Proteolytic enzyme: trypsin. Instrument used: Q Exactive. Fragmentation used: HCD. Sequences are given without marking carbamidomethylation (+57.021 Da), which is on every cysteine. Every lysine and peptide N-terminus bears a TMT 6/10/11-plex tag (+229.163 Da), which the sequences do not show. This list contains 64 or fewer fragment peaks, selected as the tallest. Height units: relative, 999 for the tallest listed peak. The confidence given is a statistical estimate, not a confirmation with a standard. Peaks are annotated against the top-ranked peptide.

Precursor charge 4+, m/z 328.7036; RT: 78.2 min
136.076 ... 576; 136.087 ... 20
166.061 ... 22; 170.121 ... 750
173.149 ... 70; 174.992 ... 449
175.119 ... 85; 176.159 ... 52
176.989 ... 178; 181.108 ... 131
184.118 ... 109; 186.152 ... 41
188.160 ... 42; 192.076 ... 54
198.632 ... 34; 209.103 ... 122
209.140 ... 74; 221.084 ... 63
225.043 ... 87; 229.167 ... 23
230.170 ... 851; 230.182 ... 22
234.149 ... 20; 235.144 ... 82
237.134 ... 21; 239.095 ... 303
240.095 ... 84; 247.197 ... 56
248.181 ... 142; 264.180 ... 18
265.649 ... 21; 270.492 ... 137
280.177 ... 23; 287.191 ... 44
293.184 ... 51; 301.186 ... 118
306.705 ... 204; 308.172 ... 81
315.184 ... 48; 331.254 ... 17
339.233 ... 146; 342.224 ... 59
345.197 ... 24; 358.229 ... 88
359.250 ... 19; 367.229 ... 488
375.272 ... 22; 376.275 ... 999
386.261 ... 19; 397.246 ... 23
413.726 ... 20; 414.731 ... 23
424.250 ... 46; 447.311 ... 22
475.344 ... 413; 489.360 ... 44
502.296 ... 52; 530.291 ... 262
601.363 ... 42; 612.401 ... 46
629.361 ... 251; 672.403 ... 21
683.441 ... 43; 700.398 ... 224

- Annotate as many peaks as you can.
  376.28 = y1+ | 230.17 = whole tag | 136.08 = immonium Y | 367.23 = b1+ | 475.34 = y2+ | 530.29 = b2+ | 629.36 = b3+ | 700.40 = b4+ | 306.71 = y3++ | 339.23 = a1+ | 181.11 = int(AH-CO) | 209.10 = int(AH) | 184.12 = b1++ | 308.17 = int(VAH) | 209.14 = int(HV-CO) | 342.22 = y4++ | 502.30 = a2+ | 315.18 = b3++ | 612.40 = y3+ | 683.44 = y4+ | 601.36 = a3+ | 265.65 = b2++ | 672.40 = a4+ | 237.13 = int(HV) | 359.25 = y1-NH3+

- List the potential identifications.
  * HYVAHVK (confident, 99%)

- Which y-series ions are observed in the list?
  y1, y2, y3 and y4.

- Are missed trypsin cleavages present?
  Zero.